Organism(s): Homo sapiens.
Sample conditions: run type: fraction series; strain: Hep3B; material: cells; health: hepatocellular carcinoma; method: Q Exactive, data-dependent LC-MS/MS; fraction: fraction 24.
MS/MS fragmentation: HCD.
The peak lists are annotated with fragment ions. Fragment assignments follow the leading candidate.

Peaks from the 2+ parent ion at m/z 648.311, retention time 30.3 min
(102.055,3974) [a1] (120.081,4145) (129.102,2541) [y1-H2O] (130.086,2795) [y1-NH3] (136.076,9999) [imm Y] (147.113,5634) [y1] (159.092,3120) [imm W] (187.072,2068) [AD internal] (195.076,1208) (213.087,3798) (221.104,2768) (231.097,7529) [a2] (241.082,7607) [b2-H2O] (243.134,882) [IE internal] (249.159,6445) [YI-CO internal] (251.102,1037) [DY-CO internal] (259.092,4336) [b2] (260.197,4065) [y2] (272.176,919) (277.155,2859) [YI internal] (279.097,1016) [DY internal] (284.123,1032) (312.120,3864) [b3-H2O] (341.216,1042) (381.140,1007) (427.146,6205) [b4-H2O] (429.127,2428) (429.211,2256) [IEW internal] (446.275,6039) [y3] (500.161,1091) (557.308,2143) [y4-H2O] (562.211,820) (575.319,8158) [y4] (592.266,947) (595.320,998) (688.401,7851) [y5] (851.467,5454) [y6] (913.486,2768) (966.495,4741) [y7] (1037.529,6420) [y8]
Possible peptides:
- EEADYIEWLK (99%)
Theoretical neutral mass: 1294.6081 Da
Share of listed intensity explained: 83%
Neutral mass: 1294.607 Da
Order not shown by the fragments: none